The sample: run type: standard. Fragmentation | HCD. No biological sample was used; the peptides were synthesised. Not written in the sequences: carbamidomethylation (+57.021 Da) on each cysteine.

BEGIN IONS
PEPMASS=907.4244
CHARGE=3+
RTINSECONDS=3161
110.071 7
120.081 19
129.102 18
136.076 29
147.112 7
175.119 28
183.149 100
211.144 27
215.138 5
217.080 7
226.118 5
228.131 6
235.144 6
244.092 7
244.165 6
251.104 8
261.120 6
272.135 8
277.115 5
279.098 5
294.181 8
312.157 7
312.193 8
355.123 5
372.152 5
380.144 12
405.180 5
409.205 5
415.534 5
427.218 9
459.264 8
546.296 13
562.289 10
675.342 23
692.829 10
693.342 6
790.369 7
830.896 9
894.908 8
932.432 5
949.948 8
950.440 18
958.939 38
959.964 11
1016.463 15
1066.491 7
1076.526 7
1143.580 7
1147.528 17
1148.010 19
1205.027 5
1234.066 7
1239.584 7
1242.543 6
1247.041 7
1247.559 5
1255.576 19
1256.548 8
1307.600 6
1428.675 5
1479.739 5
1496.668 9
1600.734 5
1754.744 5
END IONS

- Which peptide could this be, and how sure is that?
  PITDYVDQQFEQYFRDESGLNR, 0.99

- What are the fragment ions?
  120.081 Imm-F; 136.076 Imm-Y; 175.119 y1; 183.149 a2; 211.144 b2; 215.138 int IT; 217.080 int TD; 244.092 int DQ; 251.104 int DY-CO; 272.135 y2-NH3; 279.098 int DY; 294.181 b3-H2O; 312.193 b3; 372.152 int DQQ; 380.144 int TDY; 405.180 int QFE; 409.205 b4-H2O; 427.218 b4; 459.264 y4; 546.296 y5; 675.342 y6; 692.829 y11++; 790.369 y7; 830.896 y13++; 894.908 y14++; 932.432 b8; 949.948 y15-H2O++; 950.440 y15-NH3++; 958.939 y15++; 1016.463 y16++; 1076.526 y9-NH3; 1147.528 y18++; 1205.027 y19++; 1239.584 y10-NH3; 1247.041 y20-NH3++; 1255.576 y20++; 1496.668 y12-NH3